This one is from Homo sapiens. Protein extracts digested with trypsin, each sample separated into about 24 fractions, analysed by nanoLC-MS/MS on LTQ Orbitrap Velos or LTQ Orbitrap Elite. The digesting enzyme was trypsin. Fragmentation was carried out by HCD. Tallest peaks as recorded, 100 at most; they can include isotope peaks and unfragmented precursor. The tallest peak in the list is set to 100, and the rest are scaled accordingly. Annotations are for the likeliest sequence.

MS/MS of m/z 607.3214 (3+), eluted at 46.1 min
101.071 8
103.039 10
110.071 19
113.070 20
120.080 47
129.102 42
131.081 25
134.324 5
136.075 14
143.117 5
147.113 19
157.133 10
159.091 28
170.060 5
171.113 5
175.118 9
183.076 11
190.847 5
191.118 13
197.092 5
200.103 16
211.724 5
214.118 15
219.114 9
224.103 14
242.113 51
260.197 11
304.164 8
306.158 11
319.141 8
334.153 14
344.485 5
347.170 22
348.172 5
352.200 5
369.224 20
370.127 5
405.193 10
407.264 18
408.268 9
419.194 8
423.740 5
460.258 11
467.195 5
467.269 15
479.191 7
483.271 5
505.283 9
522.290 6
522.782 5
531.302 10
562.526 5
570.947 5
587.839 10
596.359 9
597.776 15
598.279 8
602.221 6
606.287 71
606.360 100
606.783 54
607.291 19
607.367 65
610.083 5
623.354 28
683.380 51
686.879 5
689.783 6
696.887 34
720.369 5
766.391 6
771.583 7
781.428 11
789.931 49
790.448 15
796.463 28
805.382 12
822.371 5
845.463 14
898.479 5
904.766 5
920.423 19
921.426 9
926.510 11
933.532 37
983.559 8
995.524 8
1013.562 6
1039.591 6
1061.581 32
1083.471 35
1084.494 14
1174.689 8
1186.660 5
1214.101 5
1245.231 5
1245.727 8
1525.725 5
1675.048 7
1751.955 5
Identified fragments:
mz,ion
175.118,y1
369.224,y3
483.271,y4
596.359,y5
683.380,y6
796.463,y7
933.532,y8
467.269,y8++
1061.581,y9
531.302,y9++
1174.689,y10
587.839,y10++
623.354,y11++
696.887,y12++
789.931,y13++
242.113,b2
352.200,y3-NH3
522.290,y9-H2O++
522.782,y9-NH3++
781.428,y13-NH3++
845.463,y14-NH3++
224.103,b2-H2O
766.391,b13-NH3++
214.118,a2
191.118,internal-FA-CO
219.114,internal-FA
306.158,internal-WF-CO
334.153,internal-WF
405.193,internal-WFA
460.258,internal-FAIQ
101.071,Q immonium
110.071,H immonium
120.080,F immonium
159.091,W immonium
Hits:
1) (+42.01)-AQWFAIQHISLNPPR 0.99
Modifications: acetylation on the N-terminus | Formula: C85H126N24O21 | Calculated monoisotopic mass: 1818.9529 Da | Precursor mass error: -5.8 ppm | Intensity explained: 42% | Bond coverage: 12 of 14 | Protein's organism: Homo sapiens | Neutral mass: 1818.942 Da